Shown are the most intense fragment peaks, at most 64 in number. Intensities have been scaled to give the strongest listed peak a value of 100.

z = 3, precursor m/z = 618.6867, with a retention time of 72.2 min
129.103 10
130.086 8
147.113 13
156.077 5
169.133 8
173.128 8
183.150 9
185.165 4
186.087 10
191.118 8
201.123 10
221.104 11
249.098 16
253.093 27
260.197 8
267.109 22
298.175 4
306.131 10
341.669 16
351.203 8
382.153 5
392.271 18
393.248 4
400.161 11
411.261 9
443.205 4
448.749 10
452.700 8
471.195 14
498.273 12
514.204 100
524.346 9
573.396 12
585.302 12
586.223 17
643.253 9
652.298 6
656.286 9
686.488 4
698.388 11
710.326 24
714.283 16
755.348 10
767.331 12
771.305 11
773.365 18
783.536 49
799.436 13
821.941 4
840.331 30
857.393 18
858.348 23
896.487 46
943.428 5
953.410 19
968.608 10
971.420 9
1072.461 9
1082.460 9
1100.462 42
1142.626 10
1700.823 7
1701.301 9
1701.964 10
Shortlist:
1. VTVC(cam)GAAGGIGQPLSLLLK (prob. 0.90)
Mods: carbamidomethylation on C4
Error: -3.3 ppm
Residues whose order the peaks leave open: V1-T2, V3-G9, G11-Q12, S15-L17
Ions assigned: 129.103 [y1-H2O] | 130.086 [y1-NH3] | 147.113 [y1] | 173.128 [a2] | 201.123 [b2] | 260.197 [y2] | 392.271 [y7(2+)] | 573.396 [y5] | 686.488 [y6] | 755.348 [b9-H2O] | 773.365 [b9] | 783.536 [y7] | 968.608 [y9]
Another precursor seems to contribute: HDFNPVFVPTLSFGFK (3+, m/z 617.99): 253.093 [b2] | 351.203 [y3] | 400.161 [b3] | 498.273 [y4] | 514.204 [b4] | 585.302 [y5] | 698.388 [y6] | 710.326 [b6] | 799.436 [y7] | 857.393 [b7] | 896.487 [y8] | 1142.626 [y10]

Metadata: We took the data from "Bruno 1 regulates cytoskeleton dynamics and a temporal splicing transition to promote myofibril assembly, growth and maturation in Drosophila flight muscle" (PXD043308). The sample derives from Drosophila melanogaster. Digestion protease: trypsin. Instrument: Q Exactive HF, HCD.